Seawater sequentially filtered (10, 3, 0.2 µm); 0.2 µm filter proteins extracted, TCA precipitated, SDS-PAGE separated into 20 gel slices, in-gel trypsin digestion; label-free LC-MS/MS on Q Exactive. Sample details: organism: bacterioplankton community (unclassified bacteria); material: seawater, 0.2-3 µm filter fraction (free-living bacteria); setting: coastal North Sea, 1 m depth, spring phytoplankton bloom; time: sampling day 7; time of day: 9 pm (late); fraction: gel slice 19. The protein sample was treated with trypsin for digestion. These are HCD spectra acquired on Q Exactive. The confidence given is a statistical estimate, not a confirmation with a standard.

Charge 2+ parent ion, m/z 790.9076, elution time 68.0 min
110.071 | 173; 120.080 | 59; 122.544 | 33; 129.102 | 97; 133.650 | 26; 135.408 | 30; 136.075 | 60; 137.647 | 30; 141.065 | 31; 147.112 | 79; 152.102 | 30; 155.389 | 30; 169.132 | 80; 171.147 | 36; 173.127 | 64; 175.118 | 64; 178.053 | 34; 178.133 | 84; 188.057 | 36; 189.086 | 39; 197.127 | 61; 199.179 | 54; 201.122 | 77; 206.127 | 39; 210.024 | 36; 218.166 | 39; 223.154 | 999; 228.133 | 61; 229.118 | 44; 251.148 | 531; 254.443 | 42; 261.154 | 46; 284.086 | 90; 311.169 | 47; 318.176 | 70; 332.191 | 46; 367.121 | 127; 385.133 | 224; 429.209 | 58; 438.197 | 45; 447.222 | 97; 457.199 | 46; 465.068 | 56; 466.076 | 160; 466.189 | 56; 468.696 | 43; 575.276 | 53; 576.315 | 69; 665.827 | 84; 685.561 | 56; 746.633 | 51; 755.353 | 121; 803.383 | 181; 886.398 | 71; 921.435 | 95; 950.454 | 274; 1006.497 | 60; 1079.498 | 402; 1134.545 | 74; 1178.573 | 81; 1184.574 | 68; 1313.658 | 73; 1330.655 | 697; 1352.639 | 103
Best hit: HIPVNVTEDMIGQK
Confidence in the match: fairly confident
PTMs: none
Molecular formula: C68H113N19O22S
Calculated mass: 1579.8028 Da
Bond coverage: 6 of 13
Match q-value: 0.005
Observed mass: 1579.801 Da
Interpreted peaks: immonium H at 110.07, y1-H2O at 129.10, y1 at 147.11, PV-CO internal at 169.13, VT-CO internal at 173.13, PV internal at 197.13, VT internal at 201.12, a2 at 223.15, b2 at 251.15, PVN internal at 311.17, y3 at 332.19, y5 at 576.32, y12(2+) at 665.83, y8 at 921.44, y10 at 1134.55, y12-NH3 at 1313.66, y12 at 1330.66